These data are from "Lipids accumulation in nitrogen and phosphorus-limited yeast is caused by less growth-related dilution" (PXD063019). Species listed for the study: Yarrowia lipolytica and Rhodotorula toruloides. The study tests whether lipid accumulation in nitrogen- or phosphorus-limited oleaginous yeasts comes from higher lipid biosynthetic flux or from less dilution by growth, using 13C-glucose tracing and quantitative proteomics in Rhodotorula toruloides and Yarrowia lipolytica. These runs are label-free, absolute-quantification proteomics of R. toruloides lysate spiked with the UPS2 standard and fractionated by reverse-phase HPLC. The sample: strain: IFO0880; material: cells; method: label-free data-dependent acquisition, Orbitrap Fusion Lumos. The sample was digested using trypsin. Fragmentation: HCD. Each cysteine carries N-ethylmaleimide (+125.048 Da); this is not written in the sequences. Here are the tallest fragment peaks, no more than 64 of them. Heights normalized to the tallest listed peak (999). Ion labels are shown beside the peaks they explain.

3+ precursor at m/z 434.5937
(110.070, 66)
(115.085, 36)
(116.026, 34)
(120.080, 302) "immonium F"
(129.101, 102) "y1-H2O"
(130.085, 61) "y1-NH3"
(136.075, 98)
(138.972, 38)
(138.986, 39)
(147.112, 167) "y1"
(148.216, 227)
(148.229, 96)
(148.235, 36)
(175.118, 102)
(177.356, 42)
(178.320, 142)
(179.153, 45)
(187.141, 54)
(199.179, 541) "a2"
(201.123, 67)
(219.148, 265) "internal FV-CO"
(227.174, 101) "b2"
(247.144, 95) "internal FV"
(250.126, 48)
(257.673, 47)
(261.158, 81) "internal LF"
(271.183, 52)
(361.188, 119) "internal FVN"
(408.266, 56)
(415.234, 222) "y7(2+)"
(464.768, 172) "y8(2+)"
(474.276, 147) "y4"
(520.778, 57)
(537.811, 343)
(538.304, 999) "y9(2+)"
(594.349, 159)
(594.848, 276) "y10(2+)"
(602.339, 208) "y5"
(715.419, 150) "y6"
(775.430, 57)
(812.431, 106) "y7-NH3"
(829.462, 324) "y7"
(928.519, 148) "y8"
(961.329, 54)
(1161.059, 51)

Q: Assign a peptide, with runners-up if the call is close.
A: LLFVNLQGNRK 0.99

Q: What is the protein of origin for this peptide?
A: Small nuclear ribonucleoprotein G (Rt10032_c01g0213, A0A511K889, Rhodotorula toruloides), residues 16 to 26 (not unique: other genes encoding it, 2).

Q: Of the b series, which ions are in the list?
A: b2.